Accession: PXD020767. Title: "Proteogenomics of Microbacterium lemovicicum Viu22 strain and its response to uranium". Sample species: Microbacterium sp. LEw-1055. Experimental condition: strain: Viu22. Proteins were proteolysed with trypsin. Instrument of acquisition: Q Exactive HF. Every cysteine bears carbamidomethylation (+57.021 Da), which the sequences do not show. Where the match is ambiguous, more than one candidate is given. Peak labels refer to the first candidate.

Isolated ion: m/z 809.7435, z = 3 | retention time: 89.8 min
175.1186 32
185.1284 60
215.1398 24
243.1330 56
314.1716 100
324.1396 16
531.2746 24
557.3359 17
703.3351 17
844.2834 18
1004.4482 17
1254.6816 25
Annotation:
175.1186	y1
185.1284	int(AI)
215.1398	a2
243.1330	b2
314.1716	b3
703.3351	y6
1004.4482	y8
Leading candidate: LEAIPIREDTALTWDADEVNR (90%)
Molecular formula: C105H167N29O37
Monoisotopic mass: 2426.2078 Da
Error: +0.4 ppm
Backbone bonds with an ion: 5 of 20
Observed mass: 2426.209 Da
Residues the ladder does not order: L1-E2, I4-T13, W14-D15, A16-N20